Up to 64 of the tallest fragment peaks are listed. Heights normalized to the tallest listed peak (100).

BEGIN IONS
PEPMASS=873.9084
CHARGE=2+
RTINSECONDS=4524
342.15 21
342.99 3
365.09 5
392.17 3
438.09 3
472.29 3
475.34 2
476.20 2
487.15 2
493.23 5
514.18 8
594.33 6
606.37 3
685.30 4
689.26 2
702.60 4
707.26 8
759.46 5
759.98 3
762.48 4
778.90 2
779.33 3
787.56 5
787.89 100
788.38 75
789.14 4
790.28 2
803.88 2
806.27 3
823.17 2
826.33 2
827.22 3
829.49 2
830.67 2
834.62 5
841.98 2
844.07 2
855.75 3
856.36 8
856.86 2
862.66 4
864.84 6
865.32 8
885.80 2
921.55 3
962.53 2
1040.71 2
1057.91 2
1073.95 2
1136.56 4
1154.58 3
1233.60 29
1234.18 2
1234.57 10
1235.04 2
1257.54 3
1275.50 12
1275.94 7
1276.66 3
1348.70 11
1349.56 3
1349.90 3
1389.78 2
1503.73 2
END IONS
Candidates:
- TAPEDPSQDVLTQMSK	99%
Mods: none
Bond coverage: 8 of 15
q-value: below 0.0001
Species: Prymnesium parvum
Precursor neutral mass: 1745.802 Da
Peak annotations: 365.09 = y3; 493.23 = y4; 514.18 = b5; 594.33 = y5; 707.26 = y6; 787.89 = y14^2; 826.33 = b8; 921.55 = y8; 1233.60 = y11; 1348.70 = y12; 1349.56 = y12 isotope

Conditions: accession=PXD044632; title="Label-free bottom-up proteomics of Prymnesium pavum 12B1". This sample is of Prymnesium parvum origin. Sample details: strain: 12B1; material: lyophilized cell pellet; extract: tryptic peptides (urea/SDS lysate). Enzyme used for proteolysis: trypsin. Recorded with CID fragmentation (instrument: Orbitrap Fusion). Low-resolution MS/MS; allow 0.5 m/z on fragment masses.